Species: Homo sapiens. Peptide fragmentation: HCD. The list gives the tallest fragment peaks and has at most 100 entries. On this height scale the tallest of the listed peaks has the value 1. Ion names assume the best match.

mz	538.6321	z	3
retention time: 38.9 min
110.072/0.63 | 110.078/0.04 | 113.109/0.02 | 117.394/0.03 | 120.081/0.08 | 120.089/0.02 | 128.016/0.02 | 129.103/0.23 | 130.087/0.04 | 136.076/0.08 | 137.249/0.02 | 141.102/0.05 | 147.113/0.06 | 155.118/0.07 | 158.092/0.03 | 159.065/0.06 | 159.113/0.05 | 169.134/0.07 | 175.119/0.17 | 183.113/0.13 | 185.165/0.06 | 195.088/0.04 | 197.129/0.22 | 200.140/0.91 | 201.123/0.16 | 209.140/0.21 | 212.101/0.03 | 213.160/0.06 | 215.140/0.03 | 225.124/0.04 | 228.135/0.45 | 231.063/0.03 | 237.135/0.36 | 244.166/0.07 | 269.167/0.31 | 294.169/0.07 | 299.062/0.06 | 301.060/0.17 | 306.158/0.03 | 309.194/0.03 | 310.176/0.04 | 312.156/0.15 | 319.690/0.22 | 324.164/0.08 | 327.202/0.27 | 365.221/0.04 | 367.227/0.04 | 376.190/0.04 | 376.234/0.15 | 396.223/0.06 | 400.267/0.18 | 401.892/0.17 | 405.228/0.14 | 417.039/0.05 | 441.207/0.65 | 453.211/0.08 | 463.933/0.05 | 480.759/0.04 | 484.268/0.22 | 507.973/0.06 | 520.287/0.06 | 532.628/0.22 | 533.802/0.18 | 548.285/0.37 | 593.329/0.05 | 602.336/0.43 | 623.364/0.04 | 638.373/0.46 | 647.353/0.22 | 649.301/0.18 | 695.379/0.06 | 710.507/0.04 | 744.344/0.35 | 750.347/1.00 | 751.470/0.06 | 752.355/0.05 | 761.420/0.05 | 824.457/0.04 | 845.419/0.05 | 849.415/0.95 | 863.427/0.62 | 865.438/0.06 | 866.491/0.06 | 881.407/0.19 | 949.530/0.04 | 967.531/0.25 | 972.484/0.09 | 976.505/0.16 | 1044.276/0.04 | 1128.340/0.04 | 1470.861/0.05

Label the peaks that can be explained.
147.113  y1
244.166  y2
400.267  y3
269.167  y4^2
638.373  y5
319.690  y5^2
751.470  y6
376.234  y6^2
866.491  y7
967.531  y8
484.268  y8^2
533.802  y9^2
602.336  y10^2
695.379  y12^2
225.124  b2
312.156  b3
548.285  b5
647.353  b6
863.427  b8
976.505  b9
129.103  y1-H2O
130.087  y1-NH3
367.227  y6-H2O^2
949.530  y8-H2O
593.329  y10-H2O^2
845.419  b8-H2O
197.129  a2
520.287  a5
532.628  p-H2O^3
306.158  internal SVH-H2O
324.164  internal SVH
453.211  internal HVTD
110.072  imm. H

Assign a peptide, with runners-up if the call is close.
1) [Gln->pyro-Glu]-QLSVHVTDLTHRPK	99%

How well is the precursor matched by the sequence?
Since the calculated m/z is 538.6301, the error works out to +3.7 ppm.

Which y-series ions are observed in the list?
y1, y2, y3, y4, y5, y6, y7, y8, y9, y10 and y12.